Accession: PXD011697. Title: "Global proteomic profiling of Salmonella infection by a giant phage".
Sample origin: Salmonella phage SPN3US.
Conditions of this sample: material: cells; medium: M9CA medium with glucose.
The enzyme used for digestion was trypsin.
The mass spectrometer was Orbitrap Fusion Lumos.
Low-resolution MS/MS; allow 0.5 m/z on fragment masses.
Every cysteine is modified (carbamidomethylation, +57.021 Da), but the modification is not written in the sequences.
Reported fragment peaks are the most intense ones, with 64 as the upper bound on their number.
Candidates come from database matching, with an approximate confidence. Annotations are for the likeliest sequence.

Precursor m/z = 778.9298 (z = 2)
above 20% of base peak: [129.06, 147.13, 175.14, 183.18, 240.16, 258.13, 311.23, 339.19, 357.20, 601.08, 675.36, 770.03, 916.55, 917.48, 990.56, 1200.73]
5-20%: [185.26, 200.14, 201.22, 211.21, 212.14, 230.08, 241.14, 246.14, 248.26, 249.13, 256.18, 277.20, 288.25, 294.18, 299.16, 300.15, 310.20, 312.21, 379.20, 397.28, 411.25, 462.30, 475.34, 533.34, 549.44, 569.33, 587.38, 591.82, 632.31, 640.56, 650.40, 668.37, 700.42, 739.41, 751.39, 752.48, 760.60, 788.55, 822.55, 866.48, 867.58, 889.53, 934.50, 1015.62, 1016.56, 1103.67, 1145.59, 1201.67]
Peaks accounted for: {"147.13": "y1 +K", "248.26": "y2 +T", "462.30": "y4 +TL", "533.34": "y5 +A", "632.31": "y6 +V", "760.60": "y7 +Q", "889.53": "y8 +E", "990.56": "y9 +T", "1103.67": "y10 +L", "1200.73": "y11 +P", "601.08": "y11++", "258.13": "b2 +EQ", "357.20": "b3 +V", "668.37": "b6 +PLT", "129.06": "y1-H2O", "240.16": "b2-H2O", "339.19": "b3-H2O", "650.40": "b6-H2O", "230.08": "a2 or y2-H2O", "770.03": "prec-H2O++", "1201.67": "y11 M+1"}
Proposed sequence: EQVPLTEQVATLTK
ID confidence: confident
Modified residues: none
Calculated mass: 1555.8457 Da
Error: -0.4 ppm
Explained intensity: 49%
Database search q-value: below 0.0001
Protein: Uncharacterized protein (SPN3US_0202, G5DEU5)
Protein's organism: Salmonella phage
Precursor neutral mass: 1555.845 Da